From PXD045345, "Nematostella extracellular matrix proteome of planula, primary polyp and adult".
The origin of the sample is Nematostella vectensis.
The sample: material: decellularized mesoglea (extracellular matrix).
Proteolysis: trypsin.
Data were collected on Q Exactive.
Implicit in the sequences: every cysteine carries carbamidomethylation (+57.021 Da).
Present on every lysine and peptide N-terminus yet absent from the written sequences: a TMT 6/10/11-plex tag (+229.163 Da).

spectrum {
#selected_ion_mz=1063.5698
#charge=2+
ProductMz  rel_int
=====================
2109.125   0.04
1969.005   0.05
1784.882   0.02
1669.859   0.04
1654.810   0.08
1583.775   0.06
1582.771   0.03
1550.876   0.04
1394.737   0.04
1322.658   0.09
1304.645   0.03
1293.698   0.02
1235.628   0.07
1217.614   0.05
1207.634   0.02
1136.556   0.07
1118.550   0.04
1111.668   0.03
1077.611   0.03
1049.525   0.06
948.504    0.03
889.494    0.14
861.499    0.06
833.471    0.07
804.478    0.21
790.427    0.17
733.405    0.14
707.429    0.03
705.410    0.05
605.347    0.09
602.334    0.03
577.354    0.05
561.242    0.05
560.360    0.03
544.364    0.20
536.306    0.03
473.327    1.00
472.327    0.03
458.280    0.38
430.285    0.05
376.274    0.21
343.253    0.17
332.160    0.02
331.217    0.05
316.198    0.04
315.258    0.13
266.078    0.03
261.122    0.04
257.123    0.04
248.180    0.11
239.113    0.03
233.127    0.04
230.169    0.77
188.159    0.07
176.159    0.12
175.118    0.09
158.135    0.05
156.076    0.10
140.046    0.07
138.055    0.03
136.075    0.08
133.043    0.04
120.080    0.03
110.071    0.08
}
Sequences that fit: {"IDFQGVCSVSPYAPK": "secure, 99%"}
PTMs: only the fixed ones
Molecular formula: C91[13C]8H154N20[15N]2O27S
Calculated monoisotopic mass: 2125.1284 Da
Share of listed intensity explained: 74%
Bonds covered: 14 of 14
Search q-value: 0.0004
Stretches of unproven order: none
What each peak is: y1 at 376.274, y2 at 473.327, y3 at 544.364, y4 at 707.429, y5 at 804.478, y8 at 1077.611, b1 at 343.253, b2 at 458.280, b3 at 605.347, b4 at 733.405, b5 at 790.427, b6 at 889.494, b7 at 1049.525, b8 at 1136.556, b9 at 1235.628, b10 at 1322.658, b12 at 1582.771, b8-H2O at 1118.550, b9-H2O at 1217.614, b10-H2O at 1304.645, a1 at 315.258, a2 at 430.285, a3 at 577.354, a4 at 705.410, a6 at 861.499, a9 at 1207.634, int PY-CO at 233.127, int PY at 261.122, int PYA at 332.160, immonium F at 120.080, immonium C(cam) at 133.043, immonium Y at 136.075, tag ion at 230.169